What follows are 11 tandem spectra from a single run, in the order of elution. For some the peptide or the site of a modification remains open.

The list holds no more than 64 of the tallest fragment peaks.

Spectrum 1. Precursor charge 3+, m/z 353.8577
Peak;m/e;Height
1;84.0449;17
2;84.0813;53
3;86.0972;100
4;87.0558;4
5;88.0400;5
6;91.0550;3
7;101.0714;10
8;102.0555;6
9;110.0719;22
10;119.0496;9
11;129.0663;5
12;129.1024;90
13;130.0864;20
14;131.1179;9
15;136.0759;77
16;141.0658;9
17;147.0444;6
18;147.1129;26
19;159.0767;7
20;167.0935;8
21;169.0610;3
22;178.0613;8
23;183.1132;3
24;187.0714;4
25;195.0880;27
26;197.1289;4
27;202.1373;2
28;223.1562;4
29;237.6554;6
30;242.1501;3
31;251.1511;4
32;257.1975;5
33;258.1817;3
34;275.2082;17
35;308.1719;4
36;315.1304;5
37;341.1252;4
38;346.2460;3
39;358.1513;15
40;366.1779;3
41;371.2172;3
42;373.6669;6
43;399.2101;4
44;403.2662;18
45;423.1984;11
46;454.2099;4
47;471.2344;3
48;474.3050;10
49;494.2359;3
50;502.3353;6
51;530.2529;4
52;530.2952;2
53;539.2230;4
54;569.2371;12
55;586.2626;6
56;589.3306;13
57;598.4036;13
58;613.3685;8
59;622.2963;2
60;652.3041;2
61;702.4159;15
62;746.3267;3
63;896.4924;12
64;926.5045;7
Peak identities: 84.0813 (Imm-K-NH3) | 86.0972 (Imm-L/I) | 88.0400 (Imm-D) | 101.0714 (internal AG-CO) | 110.0719 (Imm-H) | 129.0663 (internal AG) | 129.1024 (y1-H2O) | 130.0864 (y1-NH3) | 136.0759 (Imm-Y) | 147.1129 (y1) | 159.0767 (internal DA-CO) | 167.0935 (internal GH-CO) | 187.0714 (internal DA) | 195.0880 (internal GH) | 202.1373 (y4²⁺) | 223.1562 (internal HI-CO) | 237.6554 (y5²⁺) | 251.1511 (internal HI) | 257.1975 (y2-H2O) | 258.1817 (y2-NH3) | 275.2082 (y2) | 308.1719 (internal GHI) | 315.1304 (internal DAGA) | 346.2460 (y3) | 358.1513 (b3) | 366.1779 (internal HID) | 403.2662 (y4) | 423.1984 (internal GHID) | 471.2344 (b4) | 474.3050 (y5) | 586.2626 (b5) | 589.3306 (y6) | 702.4159 (y7) | 896.4924 (y9)
Best candidate: YGHIDAGAKK
Certainty: 99%

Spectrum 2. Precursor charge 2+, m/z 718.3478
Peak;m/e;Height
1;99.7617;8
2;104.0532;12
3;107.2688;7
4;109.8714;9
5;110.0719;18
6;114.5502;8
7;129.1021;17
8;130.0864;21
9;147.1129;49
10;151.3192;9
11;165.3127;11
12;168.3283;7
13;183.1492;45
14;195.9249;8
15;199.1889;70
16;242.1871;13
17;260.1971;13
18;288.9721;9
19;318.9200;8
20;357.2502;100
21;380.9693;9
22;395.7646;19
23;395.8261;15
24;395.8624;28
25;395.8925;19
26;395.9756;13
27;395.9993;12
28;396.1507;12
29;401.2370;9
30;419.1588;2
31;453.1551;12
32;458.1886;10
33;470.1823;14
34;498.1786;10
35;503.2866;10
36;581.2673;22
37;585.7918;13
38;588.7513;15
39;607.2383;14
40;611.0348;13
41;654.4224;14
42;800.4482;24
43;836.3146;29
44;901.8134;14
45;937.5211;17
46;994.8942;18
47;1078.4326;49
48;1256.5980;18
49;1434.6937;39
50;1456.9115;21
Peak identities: 104.0532 (Imm-M) | 110.0719 (Imm-H) | 129.1021 (y1-H2O) | 130.0864 (y1-NH3) | 147.1129 (y1) | 242.1871 (y2-H2O) | 260.1971 (y2) | 357.2502 (y3) | 470.1823 (a4) | 498.1786 (b4) | 800.4482 (y7) | 836.3146 (b7) | 937.5211 (y8) | 1078.4326 (b9)
Best candidate: MNDHHSNLEPLK via the M+1 peak
Certainty: 99%

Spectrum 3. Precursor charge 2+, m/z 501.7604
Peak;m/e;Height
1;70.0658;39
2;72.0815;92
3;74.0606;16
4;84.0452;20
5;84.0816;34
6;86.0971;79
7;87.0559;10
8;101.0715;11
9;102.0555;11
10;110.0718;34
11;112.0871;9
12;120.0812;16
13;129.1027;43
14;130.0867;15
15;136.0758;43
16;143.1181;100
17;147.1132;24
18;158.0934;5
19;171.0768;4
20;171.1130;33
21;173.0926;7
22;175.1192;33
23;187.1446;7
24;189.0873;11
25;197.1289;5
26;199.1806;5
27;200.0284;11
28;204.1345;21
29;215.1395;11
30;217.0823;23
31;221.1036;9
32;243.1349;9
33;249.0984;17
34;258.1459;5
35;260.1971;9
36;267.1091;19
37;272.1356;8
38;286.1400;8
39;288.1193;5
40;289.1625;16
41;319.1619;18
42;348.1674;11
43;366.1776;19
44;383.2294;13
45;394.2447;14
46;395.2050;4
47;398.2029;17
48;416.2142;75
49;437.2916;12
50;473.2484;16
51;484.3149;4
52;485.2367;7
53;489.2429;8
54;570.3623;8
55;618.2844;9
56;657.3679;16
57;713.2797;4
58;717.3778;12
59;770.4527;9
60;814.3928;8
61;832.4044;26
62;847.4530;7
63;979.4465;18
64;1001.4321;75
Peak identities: 70.0658 (Imm-P) | 72.0815 (Imm-V) | 74.0606 (Imm-T) | 84.0816 (Imm-K-NH3) | 86.0971 (Imm-L/I) | 129.1027 (y1-H2O) | 130.0867 (y1-NH3) | 143.1181 (a2) | 147.1132 (y1) | 171.1130 (b2) | 187.1446 (internal TI-CO) | 189.0873 (internal DT-CO) | 197.1289 (internal TI-H2O) | 204.1345 (y2) | 215.1395 (internal TI) | 217.0823 (internal DT) | 258.1459 (a3) | 286.1400 (b3) | 319.1619 (y3) | 398.2029 (y4-H2O) | 416.2142 (y4) | 485.2367 (y5-H2O) | 717.3778 (y7) | 814.3928 (y8-H2O) | 832.4044 (y8)
Best candidate: AVDTISPN[Deamidated]GK
Certainty: 99%

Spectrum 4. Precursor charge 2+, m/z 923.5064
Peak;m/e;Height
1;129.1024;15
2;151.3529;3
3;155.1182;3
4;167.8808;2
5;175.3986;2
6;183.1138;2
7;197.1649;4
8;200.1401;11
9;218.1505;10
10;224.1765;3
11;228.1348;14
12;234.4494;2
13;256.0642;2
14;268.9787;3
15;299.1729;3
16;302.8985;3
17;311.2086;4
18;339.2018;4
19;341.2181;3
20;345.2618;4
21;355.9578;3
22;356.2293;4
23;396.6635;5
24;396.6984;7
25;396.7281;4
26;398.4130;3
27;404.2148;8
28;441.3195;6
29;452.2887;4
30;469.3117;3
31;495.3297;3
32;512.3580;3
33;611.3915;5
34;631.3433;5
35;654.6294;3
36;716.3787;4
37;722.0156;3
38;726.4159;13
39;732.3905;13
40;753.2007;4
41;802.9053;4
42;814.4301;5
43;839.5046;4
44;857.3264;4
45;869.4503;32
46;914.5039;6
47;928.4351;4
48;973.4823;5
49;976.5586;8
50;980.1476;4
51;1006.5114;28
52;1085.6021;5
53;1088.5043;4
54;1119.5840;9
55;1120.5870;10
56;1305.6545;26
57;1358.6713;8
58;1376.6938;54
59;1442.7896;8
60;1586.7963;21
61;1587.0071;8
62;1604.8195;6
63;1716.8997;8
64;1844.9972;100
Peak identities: 129.1024 (y1-H2O) | 200.1401 (y2-H2O) | 218.1505 (y2) | 224.1765 (b2-H2O) | 228.1348 (internal LN) | 299.1729 (internal NIA) | 339.2018 (b3-NH3) | 341.2181 (internal LNI) | 356.2293 (b3) | 404.2148 (y4) | 441.3195 (a4) | 452.2887 (b4-NH3) | 469.3117 (b4) | 611.3915 (b6) | 631.3433 (y6) | 726.4159 (b7) | 732.3905 (y7) | 814.4301 (b15²⁺) | 839.5046 (b8) | 869.4503 (y8) | 976.5586 (b9) | 1006.5114 (y9) | 1119.5840 (y10) | 1120.5870 (y10 M+1) | 1305.6545 (y12) | 1358.6713 (y13-H2O) | 1376.6938 (y13) | 1586.7963 (y15-NH3) | 1716.8997 (y16) | 1844.9972 (parent)
Best candidate: KLNIAADIHHTNIGEAK via the M+1 peak
Certainty: 99%

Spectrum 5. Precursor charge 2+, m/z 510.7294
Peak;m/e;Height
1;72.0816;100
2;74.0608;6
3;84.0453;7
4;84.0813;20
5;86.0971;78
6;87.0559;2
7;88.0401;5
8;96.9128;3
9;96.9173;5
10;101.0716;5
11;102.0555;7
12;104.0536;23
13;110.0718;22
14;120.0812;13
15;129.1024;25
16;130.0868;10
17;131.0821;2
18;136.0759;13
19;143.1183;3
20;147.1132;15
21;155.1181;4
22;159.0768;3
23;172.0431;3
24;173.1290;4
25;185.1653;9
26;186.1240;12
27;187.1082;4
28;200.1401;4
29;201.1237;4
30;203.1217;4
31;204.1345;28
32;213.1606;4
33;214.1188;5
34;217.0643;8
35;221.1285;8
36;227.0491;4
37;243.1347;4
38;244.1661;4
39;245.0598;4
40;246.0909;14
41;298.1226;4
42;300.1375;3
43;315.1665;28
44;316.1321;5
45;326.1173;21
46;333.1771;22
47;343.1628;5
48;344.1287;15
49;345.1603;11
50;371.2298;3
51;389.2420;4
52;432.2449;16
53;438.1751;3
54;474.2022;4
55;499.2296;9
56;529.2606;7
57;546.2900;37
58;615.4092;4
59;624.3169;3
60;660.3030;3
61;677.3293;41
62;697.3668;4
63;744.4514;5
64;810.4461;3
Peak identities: 72.0816 (Imm-V) | 74.0608 (Imm-T) | 84.0453 (Imm-E-H2O) | 84.0813 (Imm-K-NH3) | 87.0559 (Imm-N) | 102.0555 (Imm-E) | 104.0536 (Imm-M) | 129.1024 (y1-H2O) | 130.0868 (y1-NH3) | 147.1132 (y1) | 173.1290 (internal TV-CO) | 186.1240 (y2-H2O) | 187.1082 (y2-NH3) | 201.1237 (internal TV) | 204.1345 (y2) | 214.1188 (internal NV) | 217.0643 (a2) | 227.0491 (b2-H2O) | 245.0598 (b2) | 246.0909 (internal MN) | 315.1665 (y3-H2O) | 316.1321 (a3) | 326.1173 (b3-H2O) | 333.1771 (y3) | 343.1628 (internal NVE) | 344.1287 (b3) | 345.1603 (internal VMN) | 432.2449 (y4) | 474.2022 (internal MNVE) | 529.2606 (y5-NH3) | 546.2900 (y5) | 660.3030 (y6-NH3) | 677.3293 (y6)
Best candidate: C[Pyro-carbamidomethyl]TVMNVEGK
Certainty: 75%

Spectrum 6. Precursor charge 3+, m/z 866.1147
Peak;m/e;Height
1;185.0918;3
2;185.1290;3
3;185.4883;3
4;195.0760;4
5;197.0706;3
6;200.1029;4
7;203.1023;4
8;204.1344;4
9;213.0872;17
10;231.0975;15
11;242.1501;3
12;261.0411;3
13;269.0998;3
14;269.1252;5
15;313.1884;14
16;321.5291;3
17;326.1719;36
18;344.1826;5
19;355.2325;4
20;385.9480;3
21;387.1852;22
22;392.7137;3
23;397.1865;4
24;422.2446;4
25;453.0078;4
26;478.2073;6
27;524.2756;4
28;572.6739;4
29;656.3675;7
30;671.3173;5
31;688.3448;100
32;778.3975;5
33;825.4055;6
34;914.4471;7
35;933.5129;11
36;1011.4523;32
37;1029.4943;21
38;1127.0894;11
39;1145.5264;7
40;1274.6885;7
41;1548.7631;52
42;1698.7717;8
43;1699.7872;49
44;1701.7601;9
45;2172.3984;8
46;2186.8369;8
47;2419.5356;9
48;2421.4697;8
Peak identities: 185.1290 (internal AI) | 200.1029 (internal QA) | 203.1023 (a2) | 204.1344 (y2) | 213.0872 (b2-H2O) | 231.0975 (b2) | 242.1501 (internal IQ) | 313.1884 (internal IQA) | 326.1719 (b3-H2O) | 344.1826 (b3) | 355.2325 (internal IIQ) | 478.2073 (y4) | 656.3675 (b6) | 671.3173 (y6-NH3) | 688.3448 (y6) | 825.4055 (y7) | 1029.4943 (y9)
Best candidate: ETIIQAIKPDKDVDGFHPLNC[Carbamidomethyl]GK via the M+1 peak
Certainty: 90%

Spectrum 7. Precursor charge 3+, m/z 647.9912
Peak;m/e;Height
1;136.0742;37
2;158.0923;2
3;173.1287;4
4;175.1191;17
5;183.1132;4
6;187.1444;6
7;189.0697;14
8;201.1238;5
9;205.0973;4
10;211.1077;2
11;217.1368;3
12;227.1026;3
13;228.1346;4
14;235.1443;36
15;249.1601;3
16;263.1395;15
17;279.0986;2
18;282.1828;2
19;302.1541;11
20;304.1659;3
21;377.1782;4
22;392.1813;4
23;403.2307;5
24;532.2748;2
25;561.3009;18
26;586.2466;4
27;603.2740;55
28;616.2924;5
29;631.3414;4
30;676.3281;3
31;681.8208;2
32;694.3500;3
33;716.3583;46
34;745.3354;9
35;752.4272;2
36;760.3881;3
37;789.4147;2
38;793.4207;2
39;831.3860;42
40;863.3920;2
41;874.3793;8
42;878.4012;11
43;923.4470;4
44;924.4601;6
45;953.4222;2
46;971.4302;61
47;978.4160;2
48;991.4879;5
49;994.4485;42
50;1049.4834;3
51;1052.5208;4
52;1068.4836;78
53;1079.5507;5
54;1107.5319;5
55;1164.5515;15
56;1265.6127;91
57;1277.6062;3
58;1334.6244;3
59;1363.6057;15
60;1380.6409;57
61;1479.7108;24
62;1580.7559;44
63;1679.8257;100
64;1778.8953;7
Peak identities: 136.0742 (Imm-Y) | 158.0923 (y1-NH3) | 173.1287 (internal VT-CO) | 175.1191 (y1) | 183.1132 (internal VT-H2O) | 201.1238 (internal VT) | 235.1443 (a2) | 263.1395 (b2) | 304.1659 (y2) | 392.1813 (internal YEV) | 403.2307 (y3) | 532.2748 (y4) | 631.3414 (y5) | 681.8208 (y11-H2O²⁺) | 716.3583 (b7-H2O) | 760.3881 (y6) | 923.4470 (y7) | 1079.5507 (y8) | 1265.6127 (y10) | 1363.6057 (y11-NH3) | 1380.6409 (y11) | 1479.7108 (y12) | 1580.7559 (y13) | 1679.8257 (y14) | 1778.8953 (y15)
Best candidate: YVVTVN[Deamidated]GERYEVEVER
Certainty: 99%

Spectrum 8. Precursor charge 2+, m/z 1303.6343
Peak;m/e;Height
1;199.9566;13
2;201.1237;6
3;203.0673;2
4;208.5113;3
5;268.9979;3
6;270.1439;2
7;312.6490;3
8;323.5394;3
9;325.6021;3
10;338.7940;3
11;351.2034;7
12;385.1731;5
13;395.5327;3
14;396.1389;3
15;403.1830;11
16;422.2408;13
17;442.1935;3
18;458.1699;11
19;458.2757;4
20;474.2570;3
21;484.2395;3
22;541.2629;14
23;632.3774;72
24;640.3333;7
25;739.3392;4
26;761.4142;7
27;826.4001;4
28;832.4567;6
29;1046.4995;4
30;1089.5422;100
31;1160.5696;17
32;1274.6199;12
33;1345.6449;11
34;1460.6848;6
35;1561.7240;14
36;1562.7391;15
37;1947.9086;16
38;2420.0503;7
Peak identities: 201.1237 (b2) | 203.0673 (internal SD) | 270.1439 (b3-H2O) | 351.2034 (y3) | 385.1731 (b4-H2O) | 403.1830 (b4) | 422.2408 (y4) | 458.1699 (internal PC[Carbamidomethyl]AE) | 484.2395 (b5-H2O) | 541.2629 (b6-H2O) | 632.3774 (y6) | 640.3333 (b7-H2O) | 761.4142 (y7) | 832.4567 (y8) | 1089.5422 (y10) | 1160.5696 (y11) | 1274.6199 (y12) | 1345.6449 (y13) | 1460.6848 (y14) | 1561.7240 (y15) | 1562.7391 (y15 M+1) | 1947.9086 (y19)
Best candidate: TVSDVGVGDTITDANAPC[Carbamidomethyl]AEPLAGFK via the M+1 peak
Certainty: 99%

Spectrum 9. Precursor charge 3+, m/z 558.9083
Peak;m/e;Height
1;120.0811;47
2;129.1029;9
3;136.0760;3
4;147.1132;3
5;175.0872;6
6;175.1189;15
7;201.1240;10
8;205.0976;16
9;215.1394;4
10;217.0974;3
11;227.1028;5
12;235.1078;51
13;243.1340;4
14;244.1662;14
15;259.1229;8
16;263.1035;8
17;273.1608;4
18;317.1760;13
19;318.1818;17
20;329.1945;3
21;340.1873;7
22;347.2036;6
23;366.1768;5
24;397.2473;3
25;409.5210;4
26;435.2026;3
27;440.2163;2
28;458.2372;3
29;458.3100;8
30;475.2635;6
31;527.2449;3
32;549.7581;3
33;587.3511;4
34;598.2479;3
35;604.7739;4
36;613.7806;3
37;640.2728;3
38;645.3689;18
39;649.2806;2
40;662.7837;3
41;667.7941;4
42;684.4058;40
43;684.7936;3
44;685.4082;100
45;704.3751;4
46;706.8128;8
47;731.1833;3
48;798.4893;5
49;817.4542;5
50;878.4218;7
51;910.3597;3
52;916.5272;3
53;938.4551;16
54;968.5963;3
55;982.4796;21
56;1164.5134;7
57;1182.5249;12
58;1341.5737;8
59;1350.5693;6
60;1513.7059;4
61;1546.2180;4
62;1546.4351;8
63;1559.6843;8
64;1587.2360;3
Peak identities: 120.0811 (Imm-F) | 175.1189 (y1) | 235.1078 (a2) | 263.1035 (b2) | 329.1945 (y3-H2O) | 347.2036 (y3) | 458.2372 (y4-NH3) | 475.2635 (y4) | 604.7739 (y10-H2O²⁺) | 613.7806 (y10²⁺) | 645.3689 (y6) | 662.7837 (y11-NH3²⁺) | 706.8128 (y12²⁺) | 731.1833 (b6) | 1341.5737 (y11) | 1559.6843 (y13)
Best candidate: DFADEDIWGIQTAR with a calcium ion in place of two protons (+37.947 Da); the site is not settled
Certainty: 90%

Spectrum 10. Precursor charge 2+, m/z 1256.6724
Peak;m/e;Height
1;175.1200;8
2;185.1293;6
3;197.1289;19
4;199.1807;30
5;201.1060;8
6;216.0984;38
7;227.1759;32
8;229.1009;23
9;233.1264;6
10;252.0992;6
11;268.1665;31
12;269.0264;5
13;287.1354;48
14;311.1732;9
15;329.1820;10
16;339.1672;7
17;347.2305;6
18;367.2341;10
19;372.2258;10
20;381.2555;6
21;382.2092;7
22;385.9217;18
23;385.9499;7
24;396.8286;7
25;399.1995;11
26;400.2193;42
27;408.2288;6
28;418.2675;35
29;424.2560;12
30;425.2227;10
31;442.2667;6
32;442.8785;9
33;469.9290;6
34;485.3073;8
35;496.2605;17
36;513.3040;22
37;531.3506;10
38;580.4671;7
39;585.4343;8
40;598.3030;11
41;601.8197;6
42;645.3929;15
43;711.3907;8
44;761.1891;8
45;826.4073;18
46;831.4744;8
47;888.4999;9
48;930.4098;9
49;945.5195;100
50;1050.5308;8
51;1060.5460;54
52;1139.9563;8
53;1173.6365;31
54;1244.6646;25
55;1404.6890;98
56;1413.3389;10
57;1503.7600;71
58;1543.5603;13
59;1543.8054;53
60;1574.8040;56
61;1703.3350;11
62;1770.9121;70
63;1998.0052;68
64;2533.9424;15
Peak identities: 185.1293 (internal AL) | 197.1289 (internal PV) | 199.1807 (a2) | 201.1060 (internal PM-CO) | 216.0984 (internal SQ) | 227.1759 (b2) | 229.1009 (internal PM) | 268.1665 (internal PVA) | 287.1354 (internal SQA) | 311.1732 (internal ISQ-H2O) | 329.1820 (internal ISQ) | 347.2305 (y3) | 367.2341 (internal PVAV) | 400.2193 (internal ISQA) | 418.2675 (y4) | 424.2560 (b4-H2O) | 425.2227 (internal PMPV) | 442.2667 (b4) | 485.3073 (a5) | 496.2605 (internal PMPVA) | 513.3040 (b5) | 531.3506 (y5) | 598.3030 (internal PVAVC[Carbamidomethyl]A) | 645.3929 (y6) | 831.4744 (y7) | 888.4999 (y8) | 945.5195 (y9) | 1060.5460 (y10) | 1173.6365 (y11) | 1244.6646 (y12) | 1404.6890 (y13) | 1503.7600 (y14) | 1574.8040 (y15) | 1770.9121 (y17)
Best candidate: LISQAPMPVAVC[Carbamidomethyl]ALDGGWNIASIK via the M+1 peak
Certainty: 90%

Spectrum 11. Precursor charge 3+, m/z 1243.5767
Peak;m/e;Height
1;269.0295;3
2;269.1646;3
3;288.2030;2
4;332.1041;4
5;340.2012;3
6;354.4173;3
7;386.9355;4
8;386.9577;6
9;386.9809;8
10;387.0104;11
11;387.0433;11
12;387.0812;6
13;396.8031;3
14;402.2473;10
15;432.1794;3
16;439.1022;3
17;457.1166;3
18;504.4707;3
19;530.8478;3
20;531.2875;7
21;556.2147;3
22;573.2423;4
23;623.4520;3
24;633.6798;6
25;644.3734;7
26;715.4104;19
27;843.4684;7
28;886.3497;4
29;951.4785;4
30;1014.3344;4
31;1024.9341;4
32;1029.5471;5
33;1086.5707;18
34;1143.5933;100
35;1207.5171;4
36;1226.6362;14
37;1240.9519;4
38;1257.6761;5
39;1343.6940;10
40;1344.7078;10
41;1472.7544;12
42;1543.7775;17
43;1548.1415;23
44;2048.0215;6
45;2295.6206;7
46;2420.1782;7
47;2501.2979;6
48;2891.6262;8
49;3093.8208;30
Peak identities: 288.2030 (y2) | 332.1041 (internal C[Carbamidomethyl]GN) | 402.2473 (y3) | 531.2875 (y4) | 556.2147 (b5-NH3) | 573.2423 (b5) | 644.3734 (y5) | 715.4104 (y6) | 843.4684 (y7) | 1029.5471 (y8) | 1086.5707 (y9) | 1143.5933 (y10) | 1343.6940 (y12) | 1344.7078 (y12 M+1) | 1472.7544 (y13) | 1543.7775 (y14)
Best candidate: QIC[Carbamidomethyl]GNPEAASSAYSLDDYEIAESLGGWQALENLR via the M+1 peak
Certainty: 80%
Alternative assignments: QIC[Carbamidomethyl]GN[Deamidated]PEAASSAYSLDDYEIAESLGGWQALENLR (5%)

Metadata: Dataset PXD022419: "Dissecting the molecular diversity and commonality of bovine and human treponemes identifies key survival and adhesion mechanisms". The proteins had been digested by trypsin. Data were collected on Q Exactive.